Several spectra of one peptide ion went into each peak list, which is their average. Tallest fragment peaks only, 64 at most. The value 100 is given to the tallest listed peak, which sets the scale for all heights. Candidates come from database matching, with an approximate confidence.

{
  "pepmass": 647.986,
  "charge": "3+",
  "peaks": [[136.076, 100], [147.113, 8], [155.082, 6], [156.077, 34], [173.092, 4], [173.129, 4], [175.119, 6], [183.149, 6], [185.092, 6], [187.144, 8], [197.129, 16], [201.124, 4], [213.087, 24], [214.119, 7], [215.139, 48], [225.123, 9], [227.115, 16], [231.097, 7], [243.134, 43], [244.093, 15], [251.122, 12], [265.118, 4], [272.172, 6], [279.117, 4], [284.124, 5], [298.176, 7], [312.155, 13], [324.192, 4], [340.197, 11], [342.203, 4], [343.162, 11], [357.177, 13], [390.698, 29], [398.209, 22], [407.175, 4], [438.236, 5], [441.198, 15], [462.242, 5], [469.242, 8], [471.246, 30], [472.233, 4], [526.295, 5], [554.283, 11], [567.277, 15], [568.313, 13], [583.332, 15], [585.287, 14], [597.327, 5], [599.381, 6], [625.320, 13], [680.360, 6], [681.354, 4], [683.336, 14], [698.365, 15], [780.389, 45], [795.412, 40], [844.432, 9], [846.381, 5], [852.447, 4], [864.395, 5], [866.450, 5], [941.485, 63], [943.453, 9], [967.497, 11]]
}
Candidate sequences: {"EIVNEIATEYPDVELAH": "very strong, 99%"}
Modified residues: none; Theoretical neutral mass: 1940.9367 Da; Explained intensity: 64%; Cleavages seen: 11 of 16; Source protein: 3-isopropylmalate dehydrogenase (leuB, P30125)
What each peak is: 136.076 is imm(Y) | 155.082 is internal-AT-H2O | 156.077 is y1 | 173.092 is internal-AT | 185.092 is internal-PD-CO | 213.087 is internal-PD | 214.119 is internal-VN | 215.139 is a2 | 225.123 is b2-H2O | 227.115 is y2 | 231.097 is internal-TE | 243.134 is b2 | 244.093 is internal-NE | 312.155 is internal-PDV | 324.192 is b3-H2O | 340.197 is y3 | 342.203 is b3 | 343.162 is internal-VNE | 357.177 is internal-NEI | 390.698 is y7(2+) | 438.236 is b4-H2O | 441.198 is internal-PDVE | 469.242 is y4 | 472.233 is y8(2+) | 554.283 is internal-PDVEL | 567.277 is b5-H2O | 568.313 is y5 | 585.287 is b5 | 625.320 is internal-PDVELA | 680.360 is b6-H2O | 681.354 is b6-H2O+i | 683.336 is y6 | 780.389 is y7 | 852.447 is b8-H2O | 943.453 is y8

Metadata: In terms of species, the sample is from Escherichia coli. Tandem mass spectra were obtained by HCD.